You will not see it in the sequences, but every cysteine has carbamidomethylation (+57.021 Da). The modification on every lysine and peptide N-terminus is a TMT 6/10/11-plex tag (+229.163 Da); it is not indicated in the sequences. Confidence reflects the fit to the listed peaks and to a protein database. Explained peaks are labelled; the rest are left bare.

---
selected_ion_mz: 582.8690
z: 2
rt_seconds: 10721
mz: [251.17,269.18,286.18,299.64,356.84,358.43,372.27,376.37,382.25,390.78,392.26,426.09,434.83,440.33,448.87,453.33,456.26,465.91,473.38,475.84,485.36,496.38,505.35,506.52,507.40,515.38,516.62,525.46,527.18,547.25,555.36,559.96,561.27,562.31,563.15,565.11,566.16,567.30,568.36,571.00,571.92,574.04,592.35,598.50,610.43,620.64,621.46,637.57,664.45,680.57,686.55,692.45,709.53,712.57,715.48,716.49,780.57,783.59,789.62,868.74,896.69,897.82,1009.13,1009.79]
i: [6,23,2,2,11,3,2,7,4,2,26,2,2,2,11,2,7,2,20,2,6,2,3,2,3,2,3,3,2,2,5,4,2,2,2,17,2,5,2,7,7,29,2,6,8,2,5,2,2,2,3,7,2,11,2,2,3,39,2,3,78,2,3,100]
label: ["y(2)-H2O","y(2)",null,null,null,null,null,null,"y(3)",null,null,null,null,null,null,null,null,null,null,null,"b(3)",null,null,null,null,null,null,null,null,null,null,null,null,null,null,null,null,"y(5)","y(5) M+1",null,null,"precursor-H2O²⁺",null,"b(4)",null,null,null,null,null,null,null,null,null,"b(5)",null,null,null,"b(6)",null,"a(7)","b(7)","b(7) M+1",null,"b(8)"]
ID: AALLNAILH (confidence 99%)
Modified residues: only the fixed ones
Calculated monoisotopic mass: 1163.7229 Da
Precursor mass error: +0.4 ppm
Protein match: Nucleolar protein 11 (NOL11, Q9H8H0)
Protein positions: 585-593
Protein's organism: Homo sapiens
Neutral mass: 1163.723 Da
Cleavage: one end was not made by the enzyme
Order taken from the database: A1-L3

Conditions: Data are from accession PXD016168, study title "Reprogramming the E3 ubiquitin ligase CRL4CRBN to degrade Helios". This sample is of Homo sapiens origin. Conditions of this sample: run type: fraction series; strain: Jurkat; material: cells; health: T-cell acute lymphoblastic leukemia cell line; time: 4 hours; tmt channels: vehicle (DMSO) x3, ALV1 1 µM, ALV2 1 µM; fraction: 16. Proteolysis: trypsin. Mass spectrometer: Orbitrap Fusion Lumos. Fragmentation method: CID. The fragment scans are low resolution (about ±0.5 m/z).